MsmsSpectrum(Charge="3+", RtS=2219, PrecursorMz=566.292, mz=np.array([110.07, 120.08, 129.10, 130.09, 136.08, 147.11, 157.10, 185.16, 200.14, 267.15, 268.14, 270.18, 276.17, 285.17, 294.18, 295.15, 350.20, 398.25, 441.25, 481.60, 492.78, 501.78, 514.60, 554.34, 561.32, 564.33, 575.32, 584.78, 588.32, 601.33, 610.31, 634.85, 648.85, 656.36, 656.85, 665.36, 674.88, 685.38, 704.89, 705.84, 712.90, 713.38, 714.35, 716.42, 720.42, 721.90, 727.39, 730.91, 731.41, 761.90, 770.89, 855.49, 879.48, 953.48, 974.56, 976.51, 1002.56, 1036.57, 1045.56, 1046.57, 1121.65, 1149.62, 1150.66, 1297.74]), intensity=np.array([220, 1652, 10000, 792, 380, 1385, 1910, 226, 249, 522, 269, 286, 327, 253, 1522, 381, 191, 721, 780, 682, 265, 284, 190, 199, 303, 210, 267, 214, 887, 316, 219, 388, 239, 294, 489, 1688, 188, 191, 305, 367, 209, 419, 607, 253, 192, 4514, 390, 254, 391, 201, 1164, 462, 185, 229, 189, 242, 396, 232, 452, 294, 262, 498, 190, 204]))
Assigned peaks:
147.11 y_1+ +K
294.18 y_2+ +F
441.25 y_3+ +F
588.32 y_4+ +F
716.42 y_5+ +K
879.48 y_6+ +Y
714.35 y_10++
770.89 y_11++ +L
157.10 b_2+ +GV
270.18 b_3+ +L
554.34 b_5+ +QR
130.09 y_1-NH3+
276.17 y_2-H2O+
1045.56 y_8-H3PO4+
601.33 y_9-H3PO4++
665.36 y_10-H3PO4++
705.84 y_10-NH3++
721.90 y_11-H3PO4++
720.42 b_7-H3PO4+
129.10 a_2+
267.15 FF-CO internal
285.17 QR internal
295.15 FF internal
398.25 LQR internal
120.08 immonium F
136.08 immonium Y
Candidates, best first:
1) GVLQRPS(ph)YKFFFK - 0.99
Mods: phosphorylation on S7
Chemical formula: C80H118N19O20P
Intensity explained: 74%
Backbone bonds with an ion: 9 of 12
Protein: Segment polarity protein dishevelled homolog DVL-3 (DVL3, Q92997)
Residues: 35-47
Organism: Homo sapiens
Measured neutral mass: 1695.854 Da
Order not shown by the fragments: G1-V2, Q4-R5, P6-S7

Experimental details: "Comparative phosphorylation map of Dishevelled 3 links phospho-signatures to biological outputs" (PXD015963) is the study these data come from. In terms of species, the sample is from Homo sapiens. Sample details: strain: HEK293T; material: cells, anti-FLAG immunoprecipitate (DVL3 gel band); genotype: FLAG-DVL3 overexpression; treatment: Aurora A co-expression; extract: TiO2 phosphopeptide enrichment. The proteins had been digested by trypsin. Instrument: LTQ Orbitrap Elite, HCD.